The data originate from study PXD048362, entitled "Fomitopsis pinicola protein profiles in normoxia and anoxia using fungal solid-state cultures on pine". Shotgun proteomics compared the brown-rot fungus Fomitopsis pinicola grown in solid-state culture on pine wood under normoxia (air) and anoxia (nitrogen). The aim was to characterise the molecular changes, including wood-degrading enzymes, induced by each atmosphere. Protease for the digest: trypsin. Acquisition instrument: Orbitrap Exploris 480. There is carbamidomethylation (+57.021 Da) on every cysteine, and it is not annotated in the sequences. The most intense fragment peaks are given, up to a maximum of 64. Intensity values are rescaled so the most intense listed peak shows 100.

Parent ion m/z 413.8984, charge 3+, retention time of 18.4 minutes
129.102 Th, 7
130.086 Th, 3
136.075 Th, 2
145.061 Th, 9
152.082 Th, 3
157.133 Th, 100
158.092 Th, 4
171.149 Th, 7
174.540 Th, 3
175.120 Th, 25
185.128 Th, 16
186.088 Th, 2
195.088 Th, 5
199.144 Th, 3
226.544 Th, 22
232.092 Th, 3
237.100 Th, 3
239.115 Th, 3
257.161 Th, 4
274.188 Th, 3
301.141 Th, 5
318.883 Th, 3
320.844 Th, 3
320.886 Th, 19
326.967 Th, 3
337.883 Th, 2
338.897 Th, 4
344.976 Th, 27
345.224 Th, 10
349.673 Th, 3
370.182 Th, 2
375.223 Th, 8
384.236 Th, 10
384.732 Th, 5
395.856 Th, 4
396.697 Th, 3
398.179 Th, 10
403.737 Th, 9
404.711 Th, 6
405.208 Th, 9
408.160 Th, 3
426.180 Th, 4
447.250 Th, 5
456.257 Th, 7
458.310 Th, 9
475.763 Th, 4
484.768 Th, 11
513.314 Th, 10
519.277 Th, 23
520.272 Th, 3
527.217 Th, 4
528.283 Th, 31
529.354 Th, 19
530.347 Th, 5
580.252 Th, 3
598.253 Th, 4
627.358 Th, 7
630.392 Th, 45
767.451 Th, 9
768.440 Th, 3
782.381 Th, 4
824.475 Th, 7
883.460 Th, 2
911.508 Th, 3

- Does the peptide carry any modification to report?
  Negative.

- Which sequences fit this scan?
  - AISGSGHTAIAVR	near certain

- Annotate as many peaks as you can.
  175.120 y1, 274.188 y2, 345.224 y3, 458.310 y4, 630.392 y6, 767.451 y7, 824.475 y8, 911.508 y9, 456.257 y9^2, 484.768 y10^2, 528.283 y11^2, 185.128 b2, 782.381 b9, 158.092 y1-NH3, 257.161 y2-NH3, 375.223 y7-H2O^2, 403.737 y8-H2O^2, 447.250 y9-H2O^2, 475.763 y10-H2O^2, 519.277 y11-H2O^2, 157.133 a2, 145.061 internal SG, 195.088 internal GH, 232.092 internal SGS, 239.115 internal HT

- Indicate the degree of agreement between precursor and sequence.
  The calculated m/z is 413.8983, so the error is +0.2 ppm.